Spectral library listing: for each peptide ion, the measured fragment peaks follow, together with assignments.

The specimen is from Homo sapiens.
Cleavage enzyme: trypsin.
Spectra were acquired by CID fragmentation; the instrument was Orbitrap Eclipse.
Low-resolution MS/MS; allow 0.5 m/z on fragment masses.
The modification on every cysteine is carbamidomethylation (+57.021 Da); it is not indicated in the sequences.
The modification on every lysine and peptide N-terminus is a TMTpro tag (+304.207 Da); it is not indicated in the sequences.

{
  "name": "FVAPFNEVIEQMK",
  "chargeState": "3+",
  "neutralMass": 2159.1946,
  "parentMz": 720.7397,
  "moz": [371.23,387.22,388.28,451.33,452.33,490.47,508.35,509.34,555.45,576.96,579.40,580.37,582.38,583.40,590.95,596.66,604.99,606.04,621.57,622.43,626.47,661.57,662.48,663.56,672.13,678.51,679.59,693.41,695.48,703.41,709.02,710.45,711.60,726.09,741.73,742.57,765.11,769.57,790.13,791.27,792.04,798.98,800.34,811.02,819.71,820.46,827.02,828.04,829.49,831.92,832.56,839.49,840.41,855.65,856.49,869.55,870.20,894.30,894.95,952.58,957.42,1208.68,1209.71,1321.71],
  "intensity": [4,4,4,82,14,4,18,6,18,4,10,5,32,6,4,7,49,5,12,17,7,58,8,5,7,4,4,4,4,6,4,9,4,11,16,10,5,4,22,32,17,28,4,6,4,4,39,4,4,21,5,8,5,100,17,28,7,12,4,5,4,10,7,5],
  "ann": ["","","","y1","","","","","b7²⁺","","","","y2","y2 iso1","y7²⁺","","b8²⁺","","","b3","","b9²⁺","","","","","","y3-NH3","","","","y3","y3 iso1","b10²⁺","","","","","b11²⁺","","","","","","","","","","","","","y4","y4 iso1","b12²⁺","","","","","","y5","","b8","b8 iso1","b9"]
}
ID confidence: very strong